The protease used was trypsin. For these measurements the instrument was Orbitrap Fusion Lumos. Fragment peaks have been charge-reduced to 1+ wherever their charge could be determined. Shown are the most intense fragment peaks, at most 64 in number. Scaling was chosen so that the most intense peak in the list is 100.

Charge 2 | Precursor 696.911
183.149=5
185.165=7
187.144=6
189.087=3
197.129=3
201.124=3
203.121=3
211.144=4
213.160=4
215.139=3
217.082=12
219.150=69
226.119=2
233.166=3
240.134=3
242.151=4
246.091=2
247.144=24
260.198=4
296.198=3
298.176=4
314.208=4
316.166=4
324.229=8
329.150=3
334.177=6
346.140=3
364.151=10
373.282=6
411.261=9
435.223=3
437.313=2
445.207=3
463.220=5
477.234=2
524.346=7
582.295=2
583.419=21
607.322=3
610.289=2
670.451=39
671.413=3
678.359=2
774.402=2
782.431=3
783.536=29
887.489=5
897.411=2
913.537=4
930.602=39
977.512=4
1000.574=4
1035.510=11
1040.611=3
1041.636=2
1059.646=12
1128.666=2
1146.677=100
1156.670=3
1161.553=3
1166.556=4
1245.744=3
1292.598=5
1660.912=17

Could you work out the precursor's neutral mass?
1391.807 Da, calculated as (m/z − 1.00728) × 2.

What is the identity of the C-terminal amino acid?
Lysine [K].

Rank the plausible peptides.
1. FVSEFISPILIK - 99%

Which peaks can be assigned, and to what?
183.149,int PI-CO
189.087,int SE-CO
201.124,int IS
211.144,int PI
217.082,int SE
219.150,a2+
247.144,b2+
260.198,y2+
298.176,int ISP
316.166,b3-H2O+
324.229,int PIL
334.177,b3+
346.140,int SEF-H2O
364.151,int SEF
373.282,y3+
411.261,int ISPI
435.223,a4+
437.313,int PILI
445.207,b4-H2O+
463.220,b4+
477.234,int SEFI
582.295,a5+
583.419,y5+
610.289,b5+
670.451,y6+
783.536,y7+
930.602,y8+
1041.636,y9-H2O+
1059.646,y9+
1128.666,y10-H2O+
1146.677,y10+
1245.744,y11+

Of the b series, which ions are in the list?
b2, b3, b4 and b5.

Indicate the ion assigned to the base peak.
m/z: 1146.677 | Ion: y10+ | Description: the last 10 residues (SEFISPILIK), charge 1+